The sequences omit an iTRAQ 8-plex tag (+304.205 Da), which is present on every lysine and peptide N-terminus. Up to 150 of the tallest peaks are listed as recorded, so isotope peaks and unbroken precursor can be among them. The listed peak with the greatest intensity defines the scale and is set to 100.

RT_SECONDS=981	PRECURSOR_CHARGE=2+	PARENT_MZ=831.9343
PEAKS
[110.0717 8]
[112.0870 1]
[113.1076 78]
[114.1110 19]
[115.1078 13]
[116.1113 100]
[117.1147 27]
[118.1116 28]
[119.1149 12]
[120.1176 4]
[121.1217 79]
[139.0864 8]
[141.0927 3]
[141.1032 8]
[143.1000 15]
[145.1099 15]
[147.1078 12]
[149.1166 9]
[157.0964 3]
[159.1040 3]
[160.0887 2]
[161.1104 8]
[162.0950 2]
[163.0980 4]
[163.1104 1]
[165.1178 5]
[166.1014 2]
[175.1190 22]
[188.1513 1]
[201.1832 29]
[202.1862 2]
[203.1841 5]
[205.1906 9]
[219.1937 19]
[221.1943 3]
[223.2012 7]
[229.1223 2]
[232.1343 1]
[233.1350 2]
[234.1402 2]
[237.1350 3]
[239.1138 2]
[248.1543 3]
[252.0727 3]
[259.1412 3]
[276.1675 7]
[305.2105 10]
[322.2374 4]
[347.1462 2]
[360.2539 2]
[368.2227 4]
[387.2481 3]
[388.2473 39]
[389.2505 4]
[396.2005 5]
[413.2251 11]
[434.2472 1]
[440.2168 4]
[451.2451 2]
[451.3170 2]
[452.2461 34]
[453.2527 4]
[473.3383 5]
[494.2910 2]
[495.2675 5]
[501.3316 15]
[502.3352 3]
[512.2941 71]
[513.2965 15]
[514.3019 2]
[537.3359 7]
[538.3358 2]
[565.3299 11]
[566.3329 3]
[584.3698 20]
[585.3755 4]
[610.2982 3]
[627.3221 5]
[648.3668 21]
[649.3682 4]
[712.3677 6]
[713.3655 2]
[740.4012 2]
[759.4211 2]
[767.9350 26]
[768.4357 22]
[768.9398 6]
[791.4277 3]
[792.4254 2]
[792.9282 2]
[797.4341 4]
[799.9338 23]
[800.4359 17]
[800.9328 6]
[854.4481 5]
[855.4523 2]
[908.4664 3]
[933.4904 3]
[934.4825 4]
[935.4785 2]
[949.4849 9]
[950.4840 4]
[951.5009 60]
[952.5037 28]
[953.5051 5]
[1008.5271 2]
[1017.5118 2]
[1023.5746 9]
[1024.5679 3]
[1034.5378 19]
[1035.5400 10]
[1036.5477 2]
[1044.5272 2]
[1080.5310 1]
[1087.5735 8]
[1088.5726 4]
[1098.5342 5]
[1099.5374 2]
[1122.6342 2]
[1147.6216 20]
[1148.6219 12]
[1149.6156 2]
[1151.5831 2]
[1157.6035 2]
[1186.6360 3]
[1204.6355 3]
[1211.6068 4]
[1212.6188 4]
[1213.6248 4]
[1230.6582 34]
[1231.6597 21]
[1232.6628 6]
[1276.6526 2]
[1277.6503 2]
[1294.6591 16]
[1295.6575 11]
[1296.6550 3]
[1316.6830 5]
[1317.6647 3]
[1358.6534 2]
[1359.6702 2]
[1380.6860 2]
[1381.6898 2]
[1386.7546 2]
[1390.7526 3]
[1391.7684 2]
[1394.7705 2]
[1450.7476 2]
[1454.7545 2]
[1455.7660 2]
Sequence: M(ox)LM(ox)PGGIDVHTR
Est. probability: 99%
Competing matches: none
Modifications: oxidation on M1 and oxidation on M3; Theoretical neutral mass: 1661.8536 Da; Precursor mass error: +0.3 ppm; Share of listed intensity explained: 64%; Residues whose order the peaks leave open: none
Peak identities: imm(H) at 110.0717, imm(R-NH3) at 112.0870, reporter ion at 113.1076, reporter ion at 114.1110, reporter ion at 115.1078, reporter ion at 116.1113, reporter ion at 117.1147, reporter ion at 118.1116, reporter ion at 119.1149, reporter ion at 120.1176, reporter ion at 121.1217, y1 at 175.1190, y2-NH3 at 259.1412, y2 at 276.1675, whole tag at 305.2105, y3-NH3 at 396.2005, y3 at 413.2251, int(PGGID) at 440.2168, b1 at 452.2461, b1 M+1 at 453.2527, y4-NH3 at 495.2675, b2-CH4SO at 501.3316, b2-CH4SO M+1 at 502.3352, y4 at 512.2941, y4 M+1 at 513.2965, y4 M+2 at 514.3019, a2 at 537.3359, a2 M+1 at 538.3358, b2 at 565.3299, b2 M+1 at 566.3329, y5-NH3 at 610.2982, y5 at 627.3221, b3-CH4SO at 648.3668, b3-CH4SO M+1 at 649.3682, b3 at 712.3677, b3 M+1 at 713.3655, y6 at 740.4012, y7 at 797.4341, prec-CH4SO^2+ at 799.9338, prec-CH4SO^2+ M+1 at 800.4359, prec-CH4SO^2+ M+2 at 800.9328, y8 at 854.4481, y8 M+1 at 855.4523, y9-H2O at 933.4904, y9-NH3 at 934.4825, y9-NH3 M+1 at 935.4785, y9 at 951.5009, y9 M+1 at 952.5037, y9 M+2 at 953.5051, y10-CH4SO at 1034.5378, y10-CH4SO M+1 at 1035.5400, y10-CH4SO M+2 at 1036.5477, y10-H2O at 1080.5310, b8-CH4SO at 1087.5735, b8-CH4SO M+1 at 1088.5726, y10 at 1098.5342, y10 M+1 at 1099.5374, y11-CH4SO at 1147.6216, y11-CH4SO M+1 at 1148.6219, y11-CH4SO M+2 at 1149.6156, b8 at 1151.5831, y11 at 1211.6068, y11 M+1 at 1212.6188, y11 M+2 at 1213.6248

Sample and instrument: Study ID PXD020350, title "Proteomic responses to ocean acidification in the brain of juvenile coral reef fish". Species: Acanthochromis polyacanthus. Experimental condition: material: whole brain; time: juvenile, 5 weeks old; extract: protein, tryptic peptides, SCX fractionated; mixed channels: control and elevated CO2 (short-term, long-term, inter-generational) for sensitive and tolerant parental phenotypes. Digestion enzyme: trypsin. MS/MS acquired on Q Exactive HF.